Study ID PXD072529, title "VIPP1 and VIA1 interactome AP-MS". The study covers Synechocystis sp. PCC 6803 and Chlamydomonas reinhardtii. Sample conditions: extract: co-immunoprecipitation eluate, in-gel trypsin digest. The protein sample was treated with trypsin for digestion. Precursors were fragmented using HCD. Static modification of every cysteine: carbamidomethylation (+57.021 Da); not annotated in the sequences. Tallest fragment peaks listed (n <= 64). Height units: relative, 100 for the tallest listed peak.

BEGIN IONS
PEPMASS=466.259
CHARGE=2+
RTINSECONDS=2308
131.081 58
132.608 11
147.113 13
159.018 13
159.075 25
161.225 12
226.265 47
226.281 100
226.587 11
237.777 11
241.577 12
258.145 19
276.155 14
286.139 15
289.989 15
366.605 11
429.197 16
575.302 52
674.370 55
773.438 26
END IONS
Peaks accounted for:
ion	m/z
a2	131.08
y6	674.37
y5	575.30
y7	773.44
b2	159.08
b3	258.15
int(ADIE)	429.20
int(VAD)	286.14
y2	276.16
y1	147.11
Potential peptides: {"SAVVADIEK": 0.99}
PTMs: none
Elemental formula: C40H70N10O15
Calculated monoisotopic mass: 930.5022 Da
Share of listed intensity explained: 55%
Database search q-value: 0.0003
Species: Chlamydomonas reinhardtii
Order not fixed by the main ion series: S1-A2, A5-I7